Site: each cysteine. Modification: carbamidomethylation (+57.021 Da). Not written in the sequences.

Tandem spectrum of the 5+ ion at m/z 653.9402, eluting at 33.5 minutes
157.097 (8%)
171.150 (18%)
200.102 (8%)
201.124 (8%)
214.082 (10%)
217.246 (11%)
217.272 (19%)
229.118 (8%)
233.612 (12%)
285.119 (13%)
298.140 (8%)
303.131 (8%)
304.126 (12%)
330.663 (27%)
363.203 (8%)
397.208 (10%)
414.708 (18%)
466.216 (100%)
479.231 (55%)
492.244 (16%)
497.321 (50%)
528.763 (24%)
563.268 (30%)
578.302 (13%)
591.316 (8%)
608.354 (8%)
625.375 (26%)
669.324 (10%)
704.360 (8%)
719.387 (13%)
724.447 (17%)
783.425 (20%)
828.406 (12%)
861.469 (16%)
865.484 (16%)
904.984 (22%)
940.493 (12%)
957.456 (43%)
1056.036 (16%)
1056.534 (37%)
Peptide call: HRGDPPPAEVVGSSASGVQADREELVQPRPK, confident
Precursor error: +1.4 ppm; Backbone bonds with an ion: 15 of 30; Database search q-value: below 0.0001; Protein: LIM domain and actin binding 1 (LIMA1, A0A3Q1MSV9); Position in protein: 99-129; Species: Bos taurus; Measured neutral mass: 3264.665 Da; Stretches of unproven order: H1-D4, P7-A8, G12-S14, G17-V18, A20-L25, P28-K31
Assignments:
ion	m/z
y4	497.321
y5 +Q	625.375
y6 +V	724.447
y12²⁺	719.387
y13²⁺ +Q	783.425
y15²⁺ +GV	861.469
y16²⁺ +S	904.984
y17²⁺ +A	940.493
y20²⁺ +GSS	1056.036
y20³⁺	704.360
b4	466.216
b4²⁺	233.612
b5 +P	563.268
b6²⁺ +P	330.663
b8 +PA	828.406
b8²⁺	414.708
b9 +E	957.456
b9²⁺	479.231
b10 +V	1056.534
b10²⁺	528.763
b11²⁺ +V	578.302
y5-NH3	608.354
internal VG	157.097
internal QA	200.102
internal EV-CO	201.124
internal EV	229.118
internal PAE	298.140
internal GSSA	303.131
internal PPPA	363.203
internal PAEV	397.208
internal PPPAE	492.244
internal PPPAEV	591.316

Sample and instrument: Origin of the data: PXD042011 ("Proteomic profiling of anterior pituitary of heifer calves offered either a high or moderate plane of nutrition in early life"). Species sampled: Bos taurus. Sample conditions: material: anterior pituitary; time: 21 weeks of age. The peptides come from proteins digested with trypsin. Instrument used: Q Exactive HF. Fragmentation used: HCD.